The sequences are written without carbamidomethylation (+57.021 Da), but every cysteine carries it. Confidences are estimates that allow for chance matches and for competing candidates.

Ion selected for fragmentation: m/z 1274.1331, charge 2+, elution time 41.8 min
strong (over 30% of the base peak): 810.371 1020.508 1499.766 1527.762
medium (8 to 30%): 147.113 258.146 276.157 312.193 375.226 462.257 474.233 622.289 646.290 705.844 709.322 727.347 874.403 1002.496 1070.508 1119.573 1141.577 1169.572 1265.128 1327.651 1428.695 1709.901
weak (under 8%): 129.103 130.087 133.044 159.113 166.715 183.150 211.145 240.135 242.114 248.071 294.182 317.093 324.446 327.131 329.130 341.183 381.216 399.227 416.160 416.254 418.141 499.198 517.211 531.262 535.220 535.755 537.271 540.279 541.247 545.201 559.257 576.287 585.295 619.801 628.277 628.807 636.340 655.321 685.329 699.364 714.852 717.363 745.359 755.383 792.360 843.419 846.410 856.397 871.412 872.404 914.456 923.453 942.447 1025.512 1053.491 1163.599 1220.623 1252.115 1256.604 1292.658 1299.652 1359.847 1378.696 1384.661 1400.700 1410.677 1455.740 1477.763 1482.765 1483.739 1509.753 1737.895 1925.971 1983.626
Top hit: ETSRPNWAQVSATVPITSCSVEK, almost certain
Modified residues: only the fixed ones
Identified fragments:
y1: 147.11
y2: 276.16
y3: 375.23
y4: 462.26
y5: 622.29
y6: 709.32
y7: 810.37
y8: 923.45
y9: 1020.51
y10: 1119.57
y11: 1220.62
y13: 1378.70
y14: 1477.76
b4: 474.23
b6: 685.33
b7: 871.41
b8: 942.45
b9: 1070.51
b10: 1169.57
b11: 1256.60
b11 2+: 628.81
b12: 1327.65
b13: 1428.70
b13 2+: 714.85
b14: 1527.76
b16: 1737.90
b18: 1925.97
y1-H2O: 129.10
y1-NH3: 130.09
y2-H2O: 258.15
y7-H2O: 792.36
y9-H2O: 1002.50
b11-H2O 2+: 619.80
b12-H2O 2+: 655.32
b13-H2O: 1410.68
b13-H2O 2+: 705.84
b14-H2O: 1509.75
b14-H2O 2+: 755.38
a7: 843.42
a8: 914.46
a10: 1141.58
a12: 1299.65
a13: 1400.70
a14: 1499.77
a16: 1709.90
prec-H2O 2+: 1265.13
PI-CO internal: 183.15
PI internal: 211.15
SC internal: 248.07
PIT-H2O internal: 294.18
PIT internal: 312.19
PITS internal: 399.23
PITSC internal: 559.26
PITSCS internal: 646.29
imm(C(cam)): 133.04

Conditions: Taxonomy: Homo sapiens. Sample details: clinical group: histologically normal; time: adult; material: heart; extract: basic reversed-phase peptide fractionation; method: basic reversed-phase fractionation, LTQ Orbitrap Velos; fraction: 25. The digestion used trypsin. Fragmentation was done with HCD.